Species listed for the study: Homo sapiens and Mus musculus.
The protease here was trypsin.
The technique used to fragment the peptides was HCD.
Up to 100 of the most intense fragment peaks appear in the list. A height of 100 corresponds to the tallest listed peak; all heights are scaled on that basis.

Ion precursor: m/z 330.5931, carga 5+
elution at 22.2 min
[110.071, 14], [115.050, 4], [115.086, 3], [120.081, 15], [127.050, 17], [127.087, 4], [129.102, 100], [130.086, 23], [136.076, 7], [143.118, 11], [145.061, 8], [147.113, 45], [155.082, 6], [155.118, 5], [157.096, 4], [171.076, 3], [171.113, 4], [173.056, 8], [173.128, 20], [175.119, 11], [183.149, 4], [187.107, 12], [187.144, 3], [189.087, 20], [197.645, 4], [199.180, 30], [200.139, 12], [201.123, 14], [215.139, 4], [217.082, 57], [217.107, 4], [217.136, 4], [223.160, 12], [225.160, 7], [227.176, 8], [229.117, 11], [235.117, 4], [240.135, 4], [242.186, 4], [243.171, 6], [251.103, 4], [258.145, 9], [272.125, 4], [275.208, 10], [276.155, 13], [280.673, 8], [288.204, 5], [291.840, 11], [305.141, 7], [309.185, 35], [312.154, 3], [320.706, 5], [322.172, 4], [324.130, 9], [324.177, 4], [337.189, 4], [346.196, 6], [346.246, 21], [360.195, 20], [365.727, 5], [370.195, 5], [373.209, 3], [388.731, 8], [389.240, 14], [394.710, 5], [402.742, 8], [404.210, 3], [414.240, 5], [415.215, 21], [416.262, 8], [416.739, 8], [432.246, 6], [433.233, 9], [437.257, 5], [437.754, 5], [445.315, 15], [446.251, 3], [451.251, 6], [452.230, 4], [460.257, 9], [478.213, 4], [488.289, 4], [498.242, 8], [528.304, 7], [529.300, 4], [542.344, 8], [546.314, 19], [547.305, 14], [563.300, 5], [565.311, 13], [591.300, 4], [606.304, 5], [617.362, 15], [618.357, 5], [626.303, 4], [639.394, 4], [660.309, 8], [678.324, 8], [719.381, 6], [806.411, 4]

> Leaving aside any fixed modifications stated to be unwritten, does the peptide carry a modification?
Nope.

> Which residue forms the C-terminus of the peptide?
Lysine, K.

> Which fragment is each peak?
110.071 imm H, 129.102 y1-H2O, 130.086 y1-NH3, 147.113 y1, 223.160 y4^2, 225.160 b2-NH3, 240.135 int. GLS-H2O, 242.186 b2, 258.145 int. GLS, 272.125 int. GDV, 275.208 y2, 280.673 y5^2, 309.185 y6^2, 324.130 int. GEH, 346.246 y3, 360.195 b7^2, 365.727 y7^2, 416.739 b8^2, 445.315 y4, 451.251 b9-H2O^2, 460.257 b9^2, 547.305 b5-H2O, 565.311 b5, 617.362 y6, 719.381 b7

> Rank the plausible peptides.
IKGEHPGLSIGDVAKK - 99%

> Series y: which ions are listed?
y1, y2, y3, y4, y5, y6 and y7.

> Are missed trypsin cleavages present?
The peptide has 2, after K2 and K15.